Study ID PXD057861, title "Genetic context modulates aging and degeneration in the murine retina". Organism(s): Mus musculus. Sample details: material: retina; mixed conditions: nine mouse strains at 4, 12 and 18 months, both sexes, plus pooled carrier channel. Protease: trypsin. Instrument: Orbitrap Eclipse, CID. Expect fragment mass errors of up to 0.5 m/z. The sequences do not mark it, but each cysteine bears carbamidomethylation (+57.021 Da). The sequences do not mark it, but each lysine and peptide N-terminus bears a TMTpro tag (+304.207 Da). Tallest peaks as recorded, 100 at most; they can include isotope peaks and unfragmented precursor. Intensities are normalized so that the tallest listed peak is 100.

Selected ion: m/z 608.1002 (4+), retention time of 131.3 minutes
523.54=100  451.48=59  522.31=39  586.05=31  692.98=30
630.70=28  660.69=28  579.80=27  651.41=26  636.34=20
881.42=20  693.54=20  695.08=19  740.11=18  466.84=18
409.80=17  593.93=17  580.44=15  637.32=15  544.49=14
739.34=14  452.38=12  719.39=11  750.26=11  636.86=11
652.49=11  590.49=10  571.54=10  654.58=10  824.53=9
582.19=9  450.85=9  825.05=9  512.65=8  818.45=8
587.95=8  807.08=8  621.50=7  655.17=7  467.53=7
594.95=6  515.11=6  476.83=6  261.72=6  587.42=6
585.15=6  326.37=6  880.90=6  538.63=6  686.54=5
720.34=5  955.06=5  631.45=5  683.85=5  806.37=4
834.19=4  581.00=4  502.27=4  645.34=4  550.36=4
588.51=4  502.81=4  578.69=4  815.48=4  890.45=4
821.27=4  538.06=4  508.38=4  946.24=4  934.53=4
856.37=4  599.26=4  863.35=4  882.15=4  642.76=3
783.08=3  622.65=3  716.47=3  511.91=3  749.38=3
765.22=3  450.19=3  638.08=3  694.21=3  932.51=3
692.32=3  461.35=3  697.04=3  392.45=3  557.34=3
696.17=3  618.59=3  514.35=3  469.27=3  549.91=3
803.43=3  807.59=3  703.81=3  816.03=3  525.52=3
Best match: SPTEVNLLTFASTLEAK (very high, 99%)
Mods: only the fixed ones | Chemical formula: C97[13C]14H183N21[15N]4O34 | Mass error: +0.3 ppm | Bond coverage: 11 of 16 | From protein: Prominin-1 (Prom1, O54990) | Location: 643-659 | Species: Mus musculus
Fragment annotation: b7^2+ (523.54) | y1 (451.48) | y2 (522.31) | y8^2+ (586.05) | y10^2+ (692.98) | b9^2+ (630.70) | b8^2+ (579.80) | y3 (651.41) | y9^2+ (636.34) | b10-18^2+ (695.08) | b11^2+ (739.34) | y1 M+1 (452.38) | b4 (719.39) | y3 M+1 (652.49) | b3 (590.49) | b13-18^2+ (824.53) | b5 (818.45) | b4 M+1 (720.34) | b6 (932.51) | a2 (461.35)